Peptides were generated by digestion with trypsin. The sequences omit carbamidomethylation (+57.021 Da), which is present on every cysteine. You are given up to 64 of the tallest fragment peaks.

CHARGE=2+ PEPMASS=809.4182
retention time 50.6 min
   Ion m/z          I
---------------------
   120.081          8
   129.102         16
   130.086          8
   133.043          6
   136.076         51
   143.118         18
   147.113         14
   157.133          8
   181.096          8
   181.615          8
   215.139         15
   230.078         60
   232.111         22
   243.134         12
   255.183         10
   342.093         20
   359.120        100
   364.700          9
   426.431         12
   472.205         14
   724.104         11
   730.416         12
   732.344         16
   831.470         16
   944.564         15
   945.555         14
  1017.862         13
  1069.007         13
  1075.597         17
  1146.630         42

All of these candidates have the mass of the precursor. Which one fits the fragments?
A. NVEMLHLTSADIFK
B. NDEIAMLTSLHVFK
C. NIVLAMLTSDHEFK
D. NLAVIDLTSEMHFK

The answer is B, NDEIAMLTSLHVFK.

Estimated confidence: secure, 99%
Peak identities: y(1) = 147.11; y(7) = 831.47; y(8) = 944.56; y(9) = 1075.60; y(10) = 1146.63; b(2) = 230.08; b(3) = 359.12; b(4) = 472.21; y(1)-H2O = 129.10; y(1)-NH3 = 130.09; b(3)-NH3 = 342.09; internal LT = 215.14; internal EI = 243.13; imm. F = 120.08